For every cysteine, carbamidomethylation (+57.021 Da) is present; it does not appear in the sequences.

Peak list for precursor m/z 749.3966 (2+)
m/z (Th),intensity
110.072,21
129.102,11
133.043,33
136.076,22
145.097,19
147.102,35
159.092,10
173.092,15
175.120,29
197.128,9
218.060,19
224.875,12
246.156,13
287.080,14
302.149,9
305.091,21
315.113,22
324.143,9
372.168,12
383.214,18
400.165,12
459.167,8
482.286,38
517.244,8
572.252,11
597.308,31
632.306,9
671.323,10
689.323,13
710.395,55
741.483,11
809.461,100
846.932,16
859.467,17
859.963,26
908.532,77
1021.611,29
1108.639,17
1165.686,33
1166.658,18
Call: ATCGSLVVIDVHAR
Certainty: 0.99
PTMs: only the fixed ones
Cleavages seen: 12 of 13
Precursor neutral mass: 1496.779 Da
Residues the ladder does not order: A1-T2
Annotated peaks: y7 809.461 | y8 908.532 | y6 710.395 | y4 482.286 | y11 1165.686 | immonium C(cam) 133.043 | y5 597.308 | y1 175.120 | y9 1021.611 | b3-18 315.113 | internal CGS 305.091 | immonium H 110.072 | a2 145.097 | internal CG 218.060 | y3 383.214 | y10 1108.639 | b2 173.092 | internal CGS-18 287.080 | b7 689.323 | y2 246.156 | b6-18 572.252 | b7-18 671.323 | b5-18 459.167

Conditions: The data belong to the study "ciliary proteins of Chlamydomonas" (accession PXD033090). Biological source: Chlamydomonas reinhardtii. Sample conditions: strain: 21gr (CC-1690, mt+); genotype: wild type; material: cilia. For digestion, trypsin was used. The peptide ions were fragmented by HCD; the mass spectrometer was Q Exactive HF.